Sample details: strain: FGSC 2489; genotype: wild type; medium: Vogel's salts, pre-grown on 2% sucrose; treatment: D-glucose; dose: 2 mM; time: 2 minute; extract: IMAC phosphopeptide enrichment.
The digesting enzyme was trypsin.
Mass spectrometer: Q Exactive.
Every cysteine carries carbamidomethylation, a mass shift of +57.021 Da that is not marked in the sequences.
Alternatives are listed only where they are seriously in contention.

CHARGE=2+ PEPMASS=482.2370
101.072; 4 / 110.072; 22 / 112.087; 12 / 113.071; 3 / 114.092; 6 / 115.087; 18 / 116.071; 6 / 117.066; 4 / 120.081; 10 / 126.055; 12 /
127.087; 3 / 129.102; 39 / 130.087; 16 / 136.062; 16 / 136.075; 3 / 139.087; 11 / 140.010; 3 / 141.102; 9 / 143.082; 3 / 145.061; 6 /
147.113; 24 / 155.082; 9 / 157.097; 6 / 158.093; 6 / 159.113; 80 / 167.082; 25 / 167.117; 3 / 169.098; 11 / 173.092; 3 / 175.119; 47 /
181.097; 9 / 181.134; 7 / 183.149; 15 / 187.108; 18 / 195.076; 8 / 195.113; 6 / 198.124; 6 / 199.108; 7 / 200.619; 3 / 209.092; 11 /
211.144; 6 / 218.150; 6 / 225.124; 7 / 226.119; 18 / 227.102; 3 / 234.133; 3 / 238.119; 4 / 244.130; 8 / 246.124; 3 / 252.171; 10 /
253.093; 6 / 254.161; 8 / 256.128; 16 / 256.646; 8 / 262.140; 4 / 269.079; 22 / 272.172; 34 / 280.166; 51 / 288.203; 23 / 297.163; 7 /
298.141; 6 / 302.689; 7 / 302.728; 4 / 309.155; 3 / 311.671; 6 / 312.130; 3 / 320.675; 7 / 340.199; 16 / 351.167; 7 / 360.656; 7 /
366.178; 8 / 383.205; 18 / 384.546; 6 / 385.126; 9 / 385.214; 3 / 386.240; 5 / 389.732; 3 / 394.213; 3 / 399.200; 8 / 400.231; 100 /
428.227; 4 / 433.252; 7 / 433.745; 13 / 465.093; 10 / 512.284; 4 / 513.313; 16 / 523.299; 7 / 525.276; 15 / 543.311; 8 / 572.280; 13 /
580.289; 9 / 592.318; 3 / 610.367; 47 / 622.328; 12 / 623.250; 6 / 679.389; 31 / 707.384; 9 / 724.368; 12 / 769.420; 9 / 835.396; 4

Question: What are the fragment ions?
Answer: {"y3": 400.231, "a2": 159.113, "y5": 610.367, "y1": 175.119, "y6-98": 679.389, "b2": 187.108, "y3-17": 383.205, "b3-98": 256.128, "y4": 513.313, "y6-98^2": 340.199, "R-17 immonium": 112.087, "b2-18": 169.098, "prec-98^2": 433.252, "y1-17": 158.093, "Q immonium": 101.072, "y7-98^2": 389.732}

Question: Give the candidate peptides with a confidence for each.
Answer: SVS[Phospho]PLPQR
How sure: confident

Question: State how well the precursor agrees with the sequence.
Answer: The expected m/z is 482.2366, making the error +0.8 ppm.

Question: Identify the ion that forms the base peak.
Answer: The peak at m/z 400.231 belongs to y3, i.e. the last 3 residues (PQR), charge 1+.

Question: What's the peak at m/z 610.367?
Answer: m/z 610.367 is y5: the last 5 residues (PLPQR), charge 1+.

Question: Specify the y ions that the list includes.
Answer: y1, y3, y4 and y5.